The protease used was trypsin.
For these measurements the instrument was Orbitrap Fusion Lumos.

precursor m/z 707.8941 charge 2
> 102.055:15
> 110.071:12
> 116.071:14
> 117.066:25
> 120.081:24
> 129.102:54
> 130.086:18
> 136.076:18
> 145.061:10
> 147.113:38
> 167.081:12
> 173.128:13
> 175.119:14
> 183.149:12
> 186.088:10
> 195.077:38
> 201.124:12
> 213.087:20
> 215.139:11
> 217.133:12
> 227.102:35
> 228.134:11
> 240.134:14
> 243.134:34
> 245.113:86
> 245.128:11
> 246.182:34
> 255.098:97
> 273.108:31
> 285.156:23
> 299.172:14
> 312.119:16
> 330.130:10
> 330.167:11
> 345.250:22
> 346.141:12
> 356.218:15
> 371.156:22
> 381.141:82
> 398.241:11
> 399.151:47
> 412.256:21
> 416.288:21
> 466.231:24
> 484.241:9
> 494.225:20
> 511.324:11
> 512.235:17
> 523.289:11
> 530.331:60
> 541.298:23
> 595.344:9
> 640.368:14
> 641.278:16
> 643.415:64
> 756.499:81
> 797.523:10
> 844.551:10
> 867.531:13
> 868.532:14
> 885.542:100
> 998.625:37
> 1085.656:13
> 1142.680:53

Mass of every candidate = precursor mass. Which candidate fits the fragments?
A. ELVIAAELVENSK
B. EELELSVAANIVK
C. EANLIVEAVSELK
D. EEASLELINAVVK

Choice D, EEASLELINAVVK. Matched b and y ions by option: 2 for A, 2 for B, 3 for C and 11 for D.

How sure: confident
Interpreted peaks:
102.055	a(1)
129.102	y(1)-18
130.086	y(1)-17
147.113	y(1)
246.182	y(2)
285.156	internal-NAV
299.172	internal-INA
312.119	b(3)-18
330.130	b(3)
330.167	internal-SLE
345.250	y(3)
356.218	internal-LEL
398.241	internal-INAV
399.151	b(4)-18
412.256	internal-LINA
416.288	y(4)
512.235	b(5)-18
530.331	y(5)
641.278	b(6)-18
643.415	y(6)
756.499	y(7)
867.531	y(8)-18
868.532	y(8)-18+i
885.542	y(8)
998.625	y(9)
1085.656	y(10)